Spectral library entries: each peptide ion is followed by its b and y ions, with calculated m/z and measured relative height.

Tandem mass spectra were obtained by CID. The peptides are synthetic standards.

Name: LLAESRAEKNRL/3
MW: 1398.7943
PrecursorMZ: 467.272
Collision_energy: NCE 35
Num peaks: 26
132.102 1 y1
227.175 5 b2
265.674 1 y4(2+)
288.203 1 y2
298.213 1 b3
330.195 1 y5(2+)
335.698 1 b6(2+)
365.714 1 y6(2+)
371.216 1 b7(2+)
402.246 1 y3
427.255 1 b4
435.738 1 b8(2+)
443.764 1 y7(2+)
487.281 4 y8(2+)
499.785 1 b9(2+)
514.287 1 b5
530.341 1 y4
551.802 5 y9(2+)
587.320 100 y10(2+)
643.862 15 y11(2+)
659.383 1 y5
670.388 1 b6
730.421 1 y6
741.425 1 b7
870.468 1 b8
886.522 1 y7

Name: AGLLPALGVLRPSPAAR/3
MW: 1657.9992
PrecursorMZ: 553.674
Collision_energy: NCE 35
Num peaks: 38
159.100 1 y3(2+)
175.119 1 y1
207.627 1 y4(2+)
242.150 7 b3
246.156 1 y2
251.143 1 y5(2+)
299.669 1 y6(2+)
317.193 1 y3
355.234 9 b4
377.720 1 y7(2+)
414.246 1 y4
434.262 1 y8(2+)
452.287 1 b5
483.796 1 y9(2+)
501.278 1 y5
512.307 2 y10(2+)
523.324 1 b6
531.345 4 b11(2+)
568.849 1 y11(2+)
579.872 1 b12(2+)
598.331 3 y6
604.367 1 y12(2+)
623.388 1 b13(2+)
636.408 1 b7
652.893 100 y13(2+)
671.914 1 b14(2+)
693.429 1 b8
707.432 1 b15(2+)
709.436 11 y14(2+)
742.951 1 b16(2+)
754.432 1 y7
765.978 2 y15(2+)
792.498 1 b9
794.488 1 y16(2+)
905.582 1 b10
966.584 1 y9
1023.606 1 y10
1061.683 1 b11

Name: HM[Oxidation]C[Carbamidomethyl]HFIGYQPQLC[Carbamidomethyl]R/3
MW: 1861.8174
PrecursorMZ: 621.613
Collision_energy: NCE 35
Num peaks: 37
175.119 1 y1
223.070 1 b3(2+)
285.102 1 b2
291.599 3 b4(2+)
335.150 3 y2
337.176 15 y5(2+)
365.133 13 b5(2+)
401.205 1 y6(2+)
421.675 16 b6(2+)
445.132 1 b3
448.234 4 y3
450.186 13 b7(2+)
482.737 4 y7(2+)
511.248 3 y8(2+)
531.718 21 b8(2+)
567.790 4 y9(2+)
576.292 6 y4
582.191 21 b4
595.747 100 b9(2+)
641.324 2 y10(2+)
644.273 3 b10(2+)
673.345 75 y5
708.303 3 b11(2+)
729.260 6 b5
764.845 2 b12(2+)
789.869 2 y12(2+)
801.404 10 y6
842.344 4 b6
844.860 4 b13(2+)
863.387 5 y13(2+)
899.365 2 b7
964.467 3 y7
1021.488 15 y8
1062.428 3 b8
1134.572 2 y9
1190.487 6 b9
1281.641 1 y10

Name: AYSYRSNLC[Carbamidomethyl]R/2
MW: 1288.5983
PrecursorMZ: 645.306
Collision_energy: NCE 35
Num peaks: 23
235.108 32 b2
321.156 1 b5(2+)
322.140 23 b3
325.158 2 y5(2+)
335.150 28 y2
403.208 12 y6(2+)
448.234 31 y3
478.235 9 b8(2+)
484.740 37 y7(2+)
485.203 37 b4
528.256 44 y8(2+)
558.251 17 b9(2+)
562.277 47 y4
609.788 19 y9(2+)
641.304 3 b5
649.309 47 y5
728.336 19 b6
805.410 7 y6
842.379 42 b7
955.463 97 b8
968.473 1 y7
1055.505 4 y8
1115.494 100 b9

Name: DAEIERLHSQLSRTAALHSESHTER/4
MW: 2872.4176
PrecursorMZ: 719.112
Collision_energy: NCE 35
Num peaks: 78
203.108 1 y3(2+)
210.438 1 y5(3+)
253.452 1 y6(3+)
271.638 1 y4(2+)
282.463 1 y7(3+)
304.162 2 y2
315.154 3 y5(2+)
316.114 3 b3
322.166 1 b8(3+)
328.149 1 y8(3+)
351.177 1 b9(3+)
365.844 1 y9(3+)
405.209 5 y3
413.202 1 y11(3+)
414.217 7 b7(2+)
423.191 7 y7(2+)
429.198 1 b4
431.558 1 b11(3+)
460.569 1 b12(3+)
491.720 10 y8(2+)
512.602 1 b13(3+)
526.262 3 b9(2+)
542.268 9 y4
546.285 2 b14(3+)
548.263 2 y9(2+)
558.241 2 b5
565.624 1 y15(3+)
583.781 2 y10(2+)
590.291 5 b10(2+)
593.643 8 b16(3+)
608.310 2 y16(3+)
619.300 5 y11(2+)
629.300 27 y5
631.338 14 b17(3+)
637.321 5 y17(3+)
646.833 4 b11(2+)
677.024 22 b18(3+)
683.007 12 y18(3+)
706.035 23 b19(3+)
714.342 1 b6
749.049 14 b20(3+)
758.343 18 y6
768.400 6 b13(2+)
778.060 8 b21(3+)
791.390 4 y14(2+)
815.750 10 y21(3+)
823.746 4 b22(3+)
827.426 12 b7
845.375 50 y7
847.932 18 y15(2+)
853.444 18 y22(3+)
854.442 12 b15(2+)
857.428 5 b23(3+)
889.961 32 b16(2+)
896.458 12 y23(3+)
900.443 21 b24(3+)
911.961 3 y16(2+)
920.138 4 y24(3+)
946.503 100 b17(2+)
955.477 10 y17(2+)
964.485 8 b8
982.434 5 y8
1015.032 18 b18(2+)
1051.517 2 b9
1058.548 1 b19(2+)
1080.549 1 y19(2+)
1095.518 1 y9
1123.070 1 b20(2+)
1158.599 2 y20(2+)
1166.555 2 y10
1166.586 2 b21(2+)
1179.575 1 b10
1237.592 1 y11
1285.639 1 b23(2+)
1292.659 1 b11
1338.640 1 y12
1379.691 1 b12
1379.703 1 y24(2+)

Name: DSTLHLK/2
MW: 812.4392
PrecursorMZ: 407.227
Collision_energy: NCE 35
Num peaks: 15
147.113 15 y1
203.066 16 b2
255.674 1 y4(2+)
260.197 31 y2
304.114 3 b3
306.197 16 y5(2+)
334.174 1 b6(2+)
349.713 100 y6(2+)
397.256 35 y3
417.198 1 b4
510.340 41 y4
554.257 28 b5
611.388 76 y5
667.341 25 b6
698.420 7 y6

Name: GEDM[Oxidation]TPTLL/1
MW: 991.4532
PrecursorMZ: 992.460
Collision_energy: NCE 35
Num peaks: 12
302.098 1 b3
346.234 1 y3
443.286 47 y4
449.134 1 b4
544.334 7 y5
550.181 9 b5
647.234 1 b6
691.370 2 y6
748.282 5 b7
806.396 4 y7
861.366 100 b8
935.439 1 y8

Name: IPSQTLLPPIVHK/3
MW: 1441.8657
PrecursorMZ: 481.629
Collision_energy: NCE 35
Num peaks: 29
147.113 1 y1
192.124 1 y3(2+)
211.144 3 b2
284.172 1 y2
297.192 1 y5(2+)
298.176 2 b3
345.719 100 y6(2+)
383.240 11 y3
402.261 7 y7(2+)
426.235 3 b4
458.803 1 y8(2+)
496.324 3 y4
509.326 4 y9(2+)
527.282 9 b5
573.356 1 y10(2+)
593.377 33 y5
616.872 15 y11(2+)
640.366 53 b6
648.887 3 b12(2+)
665.398 35 y12(2+)
690.430 61 y6
753.451 53 b7
803.514 4 y7
850.503 1 b8
916.598 1 y8
947.556 1 b9
1017.646 1 y9
1060.640 1 b10
1159.708 1 b11

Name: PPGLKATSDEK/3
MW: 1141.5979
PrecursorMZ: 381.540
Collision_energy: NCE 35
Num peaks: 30
147.113 10 y1
195.113 1 b2
196.095 1 y3(2+)
239.611 1 y4(2+)
247.160 2 b5(2+)
252.134 1 b3
276.155 40 y2
282.679 9 b6(2+)
290.135 3 y5(2+)
325.653 4 y6(2+)
333.203 6 b7(2+)
365.218 11 b4
376.719 4 b8(2+)
389.701 1 y7(2+)
391.182 3 y3
434.232 98 b9(2+)
446.243 1 y8(2+)
474.753 12 y9(2+)
478.214 20 y4
493.313 23 b5
498.753 26 b10(2+)
523.280 100 y10(2+)
564.350 1 b6
579.262 13 y5
650.299 8 y6
665.398 1 b7
752.430 2 b8
778.394 1 y7
867.457 1 b9
891.478 1 y8

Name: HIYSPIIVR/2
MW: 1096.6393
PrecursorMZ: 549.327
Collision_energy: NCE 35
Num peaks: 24
175.119 1 y1
250.681 1 y4(2+)
251.126 57 b4(2+)
251.150 57 b2
274.187 1 y2
299.208 1 y5(2+)
299.653 1 b5(2+)
342.724 1 y6(2+)
356.195 1 b6(2+)
387.271 1 y3
412.737 1 b7(2+)
414.214 6 b3
424.255 1 y7(2+)
462.271 1 b8(2+)
500.355 1 y4
501.246 4 b4
597.408 13 y5
598.298 3 b5
684.440 28 y6
711.382 1 b6
824.466 2 b7
847.504 100 y7
923.535 3 b8
960.588 27 y8

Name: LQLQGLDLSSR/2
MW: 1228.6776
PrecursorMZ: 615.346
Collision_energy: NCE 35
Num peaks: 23
175.119 1 y1
242.150 40 b2
262.151 4 y2
349.183 12 y3
355.234 15 b3
374.203 1 y7(2+)
438.233 1 y8(2+)
462.267 13 y4
483.293 13 b4
494.775 7 y9(2+)
540.314 4 b5
558.804 7 y10(2+)
577.294 27 y5
653.398 9 b6
690.378 8 y6
747.400 59 y7
768.425 8 b7
875.458 39 y8
881.509 7 b8
968.541 3 b9
988.542 100 y9
1055.573 1 b10
1116.601 1 y10

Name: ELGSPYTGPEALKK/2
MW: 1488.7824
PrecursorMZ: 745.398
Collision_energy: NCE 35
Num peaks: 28
243.134 3 b2
275.208 4 y2
300.155 1 b3
387.187 4 b4
388.292 4 y3
422.250 1 y8(2+)
459.329 9 y4
484.240 2 b5
552.308 39 y10(2+)
588.372 1 y5
595.824 18 y11(2+)
624.335 39 y12(2+)
647.304 2 b6
672.346 5 b13(2+)
680.877 25 y13(2+)
685.424 9 y6
805.373 1 b8
843.493 29 y8
902.425 1 b9
1006.557 9 y9
1031.468 3 b10
1102.505 4 b11
1103.609 100 y10
1190.642 3 y11
1215.589 6 b12
1247.663 10 y12
1343.684 5 b13
1360.747 1 y13

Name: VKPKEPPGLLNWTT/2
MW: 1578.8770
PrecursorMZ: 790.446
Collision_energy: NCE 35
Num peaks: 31
228.171 1 b2
325.223 1 b3
407.193 1 y3
417.248 1 b8(2+)
453.318 1 b4
521.235 1 y4
530.332 1 b10(2+)
582.361 10 b5
587.353 2 b11(2+)
628.338 1 y11(2+)
634.320 2 y5
676.864 100 y12(2+)
679.414 2 b6
680.393 16 b12(2+)
730.917 25 b13(2+)
740.912 3 y13(2+)
747.404 2 y6
776.466 2 b7
804.425 1 y7
833.488 2 b8
901.478 2 y8
946.572 6 b9
998.531 32 y9
1059.656 6 b10
1127.573 3 y10
1173.699 6 b11
1255.668 1 y11
1352.721 24 y12
1359.778 1 b12
1460.826 1 b13
1480.816 1 y13

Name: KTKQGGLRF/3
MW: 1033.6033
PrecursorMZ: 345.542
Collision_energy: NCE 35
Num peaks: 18
166.086 4 y1
179.626 1 b3(2+)
230.150 7 b2
243.655 1 b4(2+)
246.650 1 y4(2+)
272.166 1 b5(2+)
275.161 1 y5(2+)
300.677 1 b6(2+)
322.187 3 y2
339.190 15 y6(2+)
358.245 6 b3
403.238 6 y7(2+)
453.761 100 y8(2+)
486.303 1 b4
492.293 4 y4
543.325 1 b5
549.314 11 y5
677.373 7 y6